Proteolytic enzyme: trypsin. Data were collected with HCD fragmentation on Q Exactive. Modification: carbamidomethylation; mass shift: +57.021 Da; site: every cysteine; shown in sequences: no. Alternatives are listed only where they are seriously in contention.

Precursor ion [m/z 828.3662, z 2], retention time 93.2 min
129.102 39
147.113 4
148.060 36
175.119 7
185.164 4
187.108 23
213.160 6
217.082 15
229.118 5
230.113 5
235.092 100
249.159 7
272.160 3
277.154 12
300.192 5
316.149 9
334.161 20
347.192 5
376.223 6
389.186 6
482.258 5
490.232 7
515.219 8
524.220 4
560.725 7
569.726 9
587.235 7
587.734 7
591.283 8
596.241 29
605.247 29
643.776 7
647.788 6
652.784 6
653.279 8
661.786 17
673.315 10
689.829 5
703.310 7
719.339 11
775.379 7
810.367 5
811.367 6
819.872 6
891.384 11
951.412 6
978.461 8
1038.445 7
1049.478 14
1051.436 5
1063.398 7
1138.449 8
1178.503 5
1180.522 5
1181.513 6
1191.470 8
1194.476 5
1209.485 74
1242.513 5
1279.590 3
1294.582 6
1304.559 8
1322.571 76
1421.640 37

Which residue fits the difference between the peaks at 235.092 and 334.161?
The match is valine (V): gap 99.069, residue mass 99.068.

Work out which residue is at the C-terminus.
E, that is, glutamate.

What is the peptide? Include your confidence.
1. KMETTQGDCSALVSE - 99%

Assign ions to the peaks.
mz,ion
235.092,y2
1322.571,b12
1209.485,b11
1421.640,b13
148.060,y1
605.247,b11^2
596.241,b11-H2O^2
187.108,int VS
334.161,y3
661.786,b12^2
217.082,y2-H2O
719.339,b6
891.384,b8
316.149,y3-H2O
569.726,b10^2
1138.449,b10
591.283,b5
1191.470,b11-H2O
1304.559,b12-H2O
653.279,b12-NH3^2
490.232,b4
560.725,b10-H2O^2
389.186,b3
652.784,b12-H2O^2
1294.582,a12
213.160,int LV
300.192,int LVS
230.113,int TQ
185.164,int LV-CO
272.160,int SAL